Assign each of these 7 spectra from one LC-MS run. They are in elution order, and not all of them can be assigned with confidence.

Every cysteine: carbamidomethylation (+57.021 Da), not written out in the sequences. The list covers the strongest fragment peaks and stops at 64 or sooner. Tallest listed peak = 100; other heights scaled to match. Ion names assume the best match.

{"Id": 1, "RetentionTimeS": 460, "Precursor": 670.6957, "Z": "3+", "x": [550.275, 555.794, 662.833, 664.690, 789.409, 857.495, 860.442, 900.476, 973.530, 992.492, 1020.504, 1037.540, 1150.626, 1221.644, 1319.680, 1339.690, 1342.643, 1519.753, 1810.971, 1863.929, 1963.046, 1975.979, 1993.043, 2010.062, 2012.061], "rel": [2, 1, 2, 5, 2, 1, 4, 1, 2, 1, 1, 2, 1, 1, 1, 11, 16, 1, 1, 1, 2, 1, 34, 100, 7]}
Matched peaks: 2010.062 -> prec+; 664.690 -> prec-H2O+++; 860.442 -> y9+; 1037.540 -> b10+; 973.530 -> y10+; 789.409 -> y8+; 1810.971 -> y18+; 900.476 -> b9+; 1020.504 -> b10-NH3+; 1863.929 -> b19+; 1150.626 -> b11+; 555.794 -> y11++; 1519.753 -> b15-H2O+; 1221.644 -> b12+
Hits:
* QATKGEVVSHIASDNVLGGK | 0.90

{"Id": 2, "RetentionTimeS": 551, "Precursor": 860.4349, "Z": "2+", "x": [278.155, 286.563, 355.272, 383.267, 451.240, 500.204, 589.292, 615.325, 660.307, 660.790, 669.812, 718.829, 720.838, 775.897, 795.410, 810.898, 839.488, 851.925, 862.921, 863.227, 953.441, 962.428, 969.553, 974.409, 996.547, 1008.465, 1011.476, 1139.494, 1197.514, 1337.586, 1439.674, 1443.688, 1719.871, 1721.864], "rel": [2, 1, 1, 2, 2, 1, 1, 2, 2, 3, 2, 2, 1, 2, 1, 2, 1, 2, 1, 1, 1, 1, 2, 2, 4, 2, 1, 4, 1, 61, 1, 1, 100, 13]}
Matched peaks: 1337.586 -> y12+; 1139.494 -> y10+; 996.547 -> b10+; 660.790 -> y12-NH3++; 383.267 -> b4+; 851.925 -> prec-NH3++; 718.829 -> y13++; 810.898 -> y15++; 1008.465 -> y9+; 660.307 -> y12-H2O++; 278.155 -> y2+
Hits:
* VALVPTMGNLHDGHMK | 0.90

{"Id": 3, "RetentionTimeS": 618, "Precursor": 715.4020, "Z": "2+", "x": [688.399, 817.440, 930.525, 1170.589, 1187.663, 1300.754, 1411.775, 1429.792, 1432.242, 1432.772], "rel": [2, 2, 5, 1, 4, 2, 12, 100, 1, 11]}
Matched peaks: 1429.792 -> prec+; 930.525 -> y9+; 1187.663 -> y11+; 1300.754 -> y12+; 817.440 -> y8+; 688.399 -> y7+; 1170.589 -> b11+
Hits:
* ELEKLENSLGGIK | 0.90

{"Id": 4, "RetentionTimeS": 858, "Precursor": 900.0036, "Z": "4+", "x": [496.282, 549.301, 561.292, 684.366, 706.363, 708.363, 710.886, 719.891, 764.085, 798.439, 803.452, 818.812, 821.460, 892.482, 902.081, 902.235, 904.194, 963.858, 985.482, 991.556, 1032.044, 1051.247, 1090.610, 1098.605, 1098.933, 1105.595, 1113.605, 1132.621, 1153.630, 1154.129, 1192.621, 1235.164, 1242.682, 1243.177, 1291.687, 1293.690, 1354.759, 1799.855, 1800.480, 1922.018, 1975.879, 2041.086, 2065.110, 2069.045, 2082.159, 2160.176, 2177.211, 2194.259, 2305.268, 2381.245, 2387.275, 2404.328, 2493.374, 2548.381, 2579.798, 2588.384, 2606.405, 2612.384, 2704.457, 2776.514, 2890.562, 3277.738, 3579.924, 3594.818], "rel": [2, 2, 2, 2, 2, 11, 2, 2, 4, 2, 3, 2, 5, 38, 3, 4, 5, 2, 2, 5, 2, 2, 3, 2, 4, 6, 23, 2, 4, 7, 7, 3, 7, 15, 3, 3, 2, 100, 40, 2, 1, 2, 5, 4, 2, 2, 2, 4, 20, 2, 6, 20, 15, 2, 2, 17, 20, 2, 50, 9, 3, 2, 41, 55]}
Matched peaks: 892.482 -> y9+; 1113.605 -> b10+; 2606.405 -> b25+; 2588.384 -> b25-H2O+; 1243.177 -> y25++ 13C; 708.363 -> y7+; 2776.514 -> b27+; 1242.682 -> y25++; 1192.621 -> y12+; 1154.129 -> b22++ 13C; 1105.595 -> y11+; 2387.275 -> y24+; 991.556 -> y10+; 2065.110 -> b20+; 821.460 -> y8+; 1153.630 -> b22++; 803.452 -> y8-H2O+; 1291.687 -> y13+; 561.292 -> y6+; 963.858 -> b28+++; 2160.176 -> y21+; 2612.384 -> y26+; 710.886 -> b14-NH3++; 496.282 -> y10++
Hits:
* HQKPVPALNQPGGIVEKEAAIQVSNVAIFNAATGK | 0.90

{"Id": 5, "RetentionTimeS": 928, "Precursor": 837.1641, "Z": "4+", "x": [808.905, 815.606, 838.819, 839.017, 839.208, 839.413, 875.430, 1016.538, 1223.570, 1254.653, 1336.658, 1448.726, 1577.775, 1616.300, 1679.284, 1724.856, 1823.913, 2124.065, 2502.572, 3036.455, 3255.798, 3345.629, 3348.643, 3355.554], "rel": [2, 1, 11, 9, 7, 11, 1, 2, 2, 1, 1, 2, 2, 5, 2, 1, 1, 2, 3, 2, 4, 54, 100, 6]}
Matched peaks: 3345.629 -> prec+; 2124.065 -> b19+; 1448.726 -> b12+; 1577.775 -> b13+; 3036.455 -> b27+; 1724.856 -> b14+; 1823.913 -> b15+
Hits:
* DPNEKRDHMVLLEFVTAAGITHGM[Oxidation]DELYK | 0.60
* something unlisted | 0.40

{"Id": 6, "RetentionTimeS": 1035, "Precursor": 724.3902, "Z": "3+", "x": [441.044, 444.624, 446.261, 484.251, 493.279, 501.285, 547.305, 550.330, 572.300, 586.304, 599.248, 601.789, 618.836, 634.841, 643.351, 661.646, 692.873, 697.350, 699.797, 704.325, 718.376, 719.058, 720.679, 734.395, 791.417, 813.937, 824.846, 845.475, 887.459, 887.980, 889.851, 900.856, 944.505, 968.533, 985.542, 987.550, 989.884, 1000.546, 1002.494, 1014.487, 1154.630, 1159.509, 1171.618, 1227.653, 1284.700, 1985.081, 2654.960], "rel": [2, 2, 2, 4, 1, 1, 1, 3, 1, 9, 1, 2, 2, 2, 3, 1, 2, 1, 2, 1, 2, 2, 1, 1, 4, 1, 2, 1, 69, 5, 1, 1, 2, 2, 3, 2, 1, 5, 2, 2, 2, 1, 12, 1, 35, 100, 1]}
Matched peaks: 1985.081 -> y18+; 887.459 -> y8+; 1284.700 -> b12+; 1171.618 -> b11+; 586.304 -> b11++; 1000.546 -> y9+; 887.980 -> y16++; 718.376 -> prec-H2O+++; 944.505 -> y17++; 692.873 -> y13++; 446.261 -> y4+; 547.305 -> y5+
Hits:
* GEPLSFRLDGVIPGWTEGLK | 0.90

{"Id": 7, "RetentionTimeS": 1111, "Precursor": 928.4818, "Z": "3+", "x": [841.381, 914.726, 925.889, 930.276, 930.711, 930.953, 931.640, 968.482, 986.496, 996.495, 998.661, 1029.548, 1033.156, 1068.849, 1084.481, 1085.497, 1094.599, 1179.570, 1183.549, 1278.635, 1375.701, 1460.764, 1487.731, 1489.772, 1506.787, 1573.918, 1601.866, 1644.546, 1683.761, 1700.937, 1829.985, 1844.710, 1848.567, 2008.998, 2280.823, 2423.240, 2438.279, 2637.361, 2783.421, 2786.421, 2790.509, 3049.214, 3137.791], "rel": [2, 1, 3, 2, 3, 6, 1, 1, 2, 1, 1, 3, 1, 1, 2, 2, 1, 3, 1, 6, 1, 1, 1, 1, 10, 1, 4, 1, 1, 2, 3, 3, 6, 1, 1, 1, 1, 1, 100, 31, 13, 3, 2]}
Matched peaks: 2783.421 -> prec+; 1278.635 -> b12+; 1601.866 -> b15+; 1179.570 -> b11+; 1829.985 -> b17+; 1029.548 -> b19++; 841.381 -> y8+; 1700.937 -> b16+; 1375.701 -> b13+; 2637.361 -> b25+
Hits:
* MSKGEELFTGVVPILVELDGDVNGHK | 0.90

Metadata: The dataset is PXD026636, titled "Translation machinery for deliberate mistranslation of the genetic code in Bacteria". The origin of the sample is Escherichia coli. Experimental condition: material: affinity-purified GFP-mCherry reporter protein; extract: trypsin and chymotrypsin digest. Enzymatic digestion was performed using trypsin. Note that the instrument was timsTOF Pro.